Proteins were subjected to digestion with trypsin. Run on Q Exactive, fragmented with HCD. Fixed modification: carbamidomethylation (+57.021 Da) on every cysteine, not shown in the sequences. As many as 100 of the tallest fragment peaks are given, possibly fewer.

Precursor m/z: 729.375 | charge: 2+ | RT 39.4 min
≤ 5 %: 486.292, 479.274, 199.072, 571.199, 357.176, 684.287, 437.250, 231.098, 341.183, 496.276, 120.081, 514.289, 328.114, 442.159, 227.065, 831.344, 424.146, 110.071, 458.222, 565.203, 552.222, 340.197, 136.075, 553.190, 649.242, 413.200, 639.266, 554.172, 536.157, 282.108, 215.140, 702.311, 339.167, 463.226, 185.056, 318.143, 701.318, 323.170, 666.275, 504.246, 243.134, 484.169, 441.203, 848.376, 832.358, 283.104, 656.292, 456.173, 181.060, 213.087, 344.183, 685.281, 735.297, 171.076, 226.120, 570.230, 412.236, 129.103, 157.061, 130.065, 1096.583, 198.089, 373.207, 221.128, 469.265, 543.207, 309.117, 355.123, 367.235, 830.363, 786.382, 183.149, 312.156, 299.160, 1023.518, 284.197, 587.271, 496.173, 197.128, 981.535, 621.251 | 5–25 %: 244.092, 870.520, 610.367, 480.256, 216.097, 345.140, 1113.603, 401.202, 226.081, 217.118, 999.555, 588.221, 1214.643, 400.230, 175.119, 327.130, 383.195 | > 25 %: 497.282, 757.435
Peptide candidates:
* NETNELFIPPGAR	99%
Chemical formula: C64H100N18O21; Theoretical neutral mass: 1456.7310 Da; Share of listed intensity explained: 72%; Cleavages seen: 9 of 12; Measured neutral mass: 1456.735 Da; Order not shown by the fragments: N1-E2, P10-A12
Peaks accounted for: {"immonium F": 120.081, "y1": 175.119, "int. ET-H2O": 213.087, "int. EL-CO": 215.140, "a2": 216.097, "b2-H2O": 226.081, "int. PGA": 226.120, "b2-NH3": 227.065, "int. ET": 231.098, "int. EL": 243.134, "b2": 244.092, "int. PPGA": 323.170, "b3-H2O": 327.130, "b3-NH3": 328.114, "int. NEL-H2O": 339.167, "b3": 345.140, "int. NEL": 357.176, "y4": 400.230, "b4-NH3": 442.159, "int. TNEL": 458.222, "y5-NH3": 480.256, "y5": 497.282, "int. NELF": 504.246, "b5-NH3": 571.199, "b5": 588.221, "y6": 610.367, "b6-NH3": 684.287, "b6": 701.318, "y7": 757.435, "b7-H2O": 830.363, "b7-NH3": 831.344, "b7": 848.376, "y8": 870.520, "y9": 999.555, "y10-NH3": 1096.583, "y10": 1113.603, "y11": 1214.643}